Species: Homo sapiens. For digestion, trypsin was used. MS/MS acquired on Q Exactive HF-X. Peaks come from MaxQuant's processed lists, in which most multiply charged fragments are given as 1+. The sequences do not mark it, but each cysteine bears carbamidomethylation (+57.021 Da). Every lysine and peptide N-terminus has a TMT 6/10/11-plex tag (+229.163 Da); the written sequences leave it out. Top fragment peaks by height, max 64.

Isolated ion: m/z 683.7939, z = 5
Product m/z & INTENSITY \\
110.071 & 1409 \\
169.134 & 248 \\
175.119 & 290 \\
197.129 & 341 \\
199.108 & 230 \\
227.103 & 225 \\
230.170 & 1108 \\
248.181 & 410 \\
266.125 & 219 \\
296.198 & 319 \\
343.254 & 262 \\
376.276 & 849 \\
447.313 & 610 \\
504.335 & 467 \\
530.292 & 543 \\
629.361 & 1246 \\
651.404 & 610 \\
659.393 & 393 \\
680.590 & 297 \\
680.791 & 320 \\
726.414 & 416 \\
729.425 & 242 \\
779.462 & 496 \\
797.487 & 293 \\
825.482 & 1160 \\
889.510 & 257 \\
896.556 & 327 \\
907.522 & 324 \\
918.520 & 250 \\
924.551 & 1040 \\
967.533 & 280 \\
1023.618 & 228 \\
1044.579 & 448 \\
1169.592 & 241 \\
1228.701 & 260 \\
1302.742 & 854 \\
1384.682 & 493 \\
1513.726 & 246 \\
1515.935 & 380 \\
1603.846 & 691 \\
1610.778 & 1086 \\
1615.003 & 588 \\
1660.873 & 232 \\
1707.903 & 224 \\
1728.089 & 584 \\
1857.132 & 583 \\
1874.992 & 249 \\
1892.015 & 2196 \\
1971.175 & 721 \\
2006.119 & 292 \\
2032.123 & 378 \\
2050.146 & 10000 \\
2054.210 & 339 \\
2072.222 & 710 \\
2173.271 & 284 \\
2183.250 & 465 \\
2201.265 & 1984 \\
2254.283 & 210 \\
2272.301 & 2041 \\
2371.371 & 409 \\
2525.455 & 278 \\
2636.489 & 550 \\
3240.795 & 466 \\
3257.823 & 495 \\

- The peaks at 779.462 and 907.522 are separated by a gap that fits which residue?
  Peak-to-peak difference 128.060; matches glutamine (Q), residue mass 128.059.

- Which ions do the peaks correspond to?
  110.071	immonium H
230.170	tag ion
343.254	b1
376.276	y1
504.335	y2
651.404	y3
779.462	y4
907.522	y5
1044.579	y6
1515.935	b7
1615.003	b8
1728.089	b9
1857.132	b10
1971.175	b11
2054.210	b12-H2O
2072.222	b12
2173.271	a13
2183.250	b13-H2O
2201.265	b13
2254.283	b14-H2O
2272.301	b14
2371.371	b15
2636.489	b17

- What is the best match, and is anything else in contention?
  IKAEEKEVIENTEAVHQQFQK
How sure: high

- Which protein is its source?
  Serpin B13 (SERPINB13, Q9UIV8), residues 68 to 88.